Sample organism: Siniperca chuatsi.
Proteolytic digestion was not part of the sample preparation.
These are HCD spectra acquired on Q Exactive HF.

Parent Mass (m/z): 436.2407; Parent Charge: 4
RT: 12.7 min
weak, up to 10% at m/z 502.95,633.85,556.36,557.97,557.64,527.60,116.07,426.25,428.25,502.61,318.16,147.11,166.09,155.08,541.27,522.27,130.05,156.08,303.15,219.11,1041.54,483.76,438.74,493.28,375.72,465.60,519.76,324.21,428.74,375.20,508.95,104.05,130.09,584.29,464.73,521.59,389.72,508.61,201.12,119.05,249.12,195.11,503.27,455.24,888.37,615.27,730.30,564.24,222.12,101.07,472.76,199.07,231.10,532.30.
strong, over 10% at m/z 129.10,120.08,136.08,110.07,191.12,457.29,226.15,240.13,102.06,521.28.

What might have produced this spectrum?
{"AFEKPKPGKGKAEAHF": "99%"}

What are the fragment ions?
102.06: E immonium, 110.07: H immonium, 120.08: F immonium, 166.09: y1, 191.12: a2, 219.11: b2, 303.15: y2, 428.25: b8^2, 465.60: y13^3, 472.76: y9^2, 508.61: y14^3, 508.95: y14^3 M+1, 521.28: y10^2, 557.64: y15^3, 557.97: y15^3 M+1, 633.85: y12^2, 1041.54: y10

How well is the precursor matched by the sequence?
m/z (calc) = 436.2401; error = +1.5 ppm.

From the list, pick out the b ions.
b2 and b8.

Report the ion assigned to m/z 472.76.
You are looking at y9^2 at m/z 472.76, which corresponds to the last 9 residues (GKGKAEAHF), charge 2+.

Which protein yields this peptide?
Fast skeletal muscle myosin heavy chain isoform 2 (G0YU49), residues 564 to 579 (not unique: other genes encoding it, 4).